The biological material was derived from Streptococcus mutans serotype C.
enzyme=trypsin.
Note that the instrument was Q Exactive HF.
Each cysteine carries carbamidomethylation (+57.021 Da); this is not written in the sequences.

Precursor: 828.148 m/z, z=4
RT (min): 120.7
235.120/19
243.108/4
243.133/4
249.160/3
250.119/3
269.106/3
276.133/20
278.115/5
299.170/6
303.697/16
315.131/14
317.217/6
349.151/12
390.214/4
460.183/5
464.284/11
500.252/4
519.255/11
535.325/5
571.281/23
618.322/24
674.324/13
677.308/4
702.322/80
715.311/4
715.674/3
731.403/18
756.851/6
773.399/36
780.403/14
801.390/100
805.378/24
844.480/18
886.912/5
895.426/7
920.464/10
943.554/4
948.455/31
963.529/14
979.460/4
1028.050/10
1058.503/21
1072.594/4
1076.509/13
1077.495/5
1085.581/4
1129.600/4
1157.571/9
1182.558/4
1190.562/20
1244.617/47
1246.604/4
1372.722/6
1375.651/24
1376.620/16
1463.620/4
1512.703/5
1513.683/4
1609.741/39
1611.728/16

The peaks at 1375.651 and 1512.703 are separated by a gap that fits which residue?
The observed gap, 137.052, agrees with the residue mass of histidine (H), 137.059.

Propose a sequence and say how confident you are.
* DRDIAMVFQNYALYPHMSVYDNMAFGLK - strong

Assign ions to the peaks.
{"235.120": "int(PH)", "243.108": "int(QN)", "250.119": "int(NY-CO)", "269.106": "int(HM)", "276.133": "int(FQ)", "278.115": "int(NY)", "317.217": "y3", "349.151": "int(NYA)", "464.284": "y4", "500.252": "b4", "535.325": "y5", "571.281": "b5", "674.324": "a6", "677.308": "b11^2", "702.322": "b6", "756.851": "y13^2", "773.399": "a7", "780.403": "y7", "801.390": "b7", "805.378": "y14^2", "886.912": "y15^2", "895.426": "y8", "920.464": "a8", "948.455": "b8", "1058.503": "y9", "1076.509": "b9", "1157.571": "y10", "1190.562": "b10", "1244.617": "y11", "1375.651": "y12", "1512.703": "y13", "1609.741": "y14"}

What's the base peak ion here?
The peak at m/z 801.390 comes from b7, that is, the first 7 residues (DRDIAMV), charge 1+.

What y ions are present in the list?
y3, y4, y5, y7, y8, y9, y10, y11, y12, y13, y14 and y15.

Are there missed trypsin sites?
1, located after R2.